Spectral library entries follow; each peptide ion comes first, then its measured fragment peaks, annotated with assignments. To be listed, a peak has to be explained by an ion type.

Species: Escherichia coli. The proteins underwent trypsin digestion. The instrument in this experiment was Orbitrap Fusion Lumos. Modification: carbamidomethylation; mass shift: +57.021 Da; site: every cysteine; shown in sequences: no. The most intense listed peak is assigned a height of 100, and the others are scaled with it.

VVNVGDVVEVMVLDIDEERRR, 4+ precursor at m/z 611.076
171.149 92 a2
175.119 51 y1
186.124 75 int VN-CO
199.144 40 b2
201.123 13 int VE-CO
214.118 35 int VN
229.118 20 int VE
272.124 23 int VGD
313.187 36 b3
371.193 12 int VGDV
373.207 28 y5^2
386.167 18 int NVGD
487.262 53 y7^2
544.776 25 y8^2
584.304 27 b6
601.318 77 y9^2
642.344 17 y10-NH3^2
650.852 83 y10^2
666.346 15 b7-NH3
683.372 25 b7
707.864 26 y11-NH3^2
716.372 98 y11^2
745.407 13 y5
765.907 53 y12^2
821.422 32 y13-H2O^2
830.427 100 y13^2
879.962 67 y14^2
929.496 15 y15^2
929.996 20 y15^2+i
1006.514 19 y17-H2O^2
1007.013 38 y17-NH3^2
1015.520 91 y17^2
Conf.: near certain

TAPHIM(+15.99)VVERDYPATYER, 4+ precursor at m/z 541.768
173.092 32 b2
175.119 25 y1
467.225 17 y3
568.273 25 y4
632.309 56 y15^3
639.311 17 y5
664.660 100 y16^3
736.362 19 y6
749.371 16 y12^2
790.890 34 y13-CH4SO^2
822.887 25 y13^2
847.431 74 y14-CH4SO^2
879.430 61 y14^2
899.427 14 y7
915.960 12 y15-CH4SO^2
947.958 13 y15^2
Conf.: near certain